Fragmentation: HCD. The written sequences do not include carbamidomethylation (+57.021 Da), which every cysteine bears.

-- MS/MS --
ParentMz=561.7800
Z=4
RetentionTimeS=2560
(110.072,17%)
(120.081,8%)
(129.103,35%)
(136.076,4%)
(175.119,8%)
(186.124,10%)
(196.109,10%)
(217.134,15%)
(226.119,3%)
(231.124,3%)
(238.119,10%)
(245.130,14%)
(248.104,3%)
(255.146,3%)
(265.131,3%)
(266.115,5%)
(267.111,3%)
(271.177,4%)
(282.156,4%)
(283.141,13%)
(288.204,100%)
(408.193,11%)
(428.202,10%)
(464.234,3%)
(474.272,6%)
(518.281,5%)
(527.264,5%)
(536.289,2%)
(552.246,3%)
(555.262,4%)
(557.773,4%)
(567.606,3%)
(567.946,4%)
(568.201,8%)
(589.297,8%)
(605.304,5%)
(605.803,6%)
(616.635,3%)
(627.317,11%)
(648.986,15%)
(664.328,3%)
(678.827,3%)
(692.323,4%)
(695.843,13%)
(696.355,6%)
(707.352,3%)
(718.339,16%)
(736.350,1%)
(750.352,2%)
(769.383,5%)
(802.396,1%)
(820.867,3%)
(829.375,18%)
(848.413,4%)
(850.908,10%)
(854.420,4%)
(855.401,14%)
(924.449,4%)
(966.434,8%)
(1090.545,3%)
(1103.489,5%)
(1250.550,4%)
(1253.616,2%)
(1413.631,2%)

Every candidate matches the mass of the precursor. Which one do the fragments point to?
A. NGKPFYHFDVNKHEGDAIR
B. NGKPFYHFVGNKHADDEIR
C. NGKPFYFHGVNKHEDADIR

Which one? C, NGKPFYFHGVNKHEDADIR.

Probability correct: 99%
Fragment ions:
- 110.072: immonium H
- 120.081: immonium F
- 136.076: immonium Y
- 175.119: y1
- 186.124: int GK
- 217.134: int PF-CO
- 245.130: int PF
- 267.111: int HE
- 271.177: y2-NH3
- 282.156: b3-H2O
- 283.141: b3-NH3
- 288.204: y2
- 408.193: int PFY
- 428.202: y7(2+)
- 464.234: y12(3+)
- 474.272: y4
- 527.264: b5-NH3
- 536.289: int KPFY
- 555.262: int PFYF
- 567.606: y14(3+)
- 567.946: y14(3+)+i
- 589.297: y5
- 616.635: y15(3+)
- 627.317: y11(2+)
- 648.986: y16(3+)
- 692.323: int PFYFH
- 695.843: y12(2+)
- 707.352: b6
- 718.339: y6
- 769.383: y13(2+)
- 850.908: y14(2+)
- 854.420: b7
- 855.401: y7
- 924.449: y15(2+)
- 1253.616: y11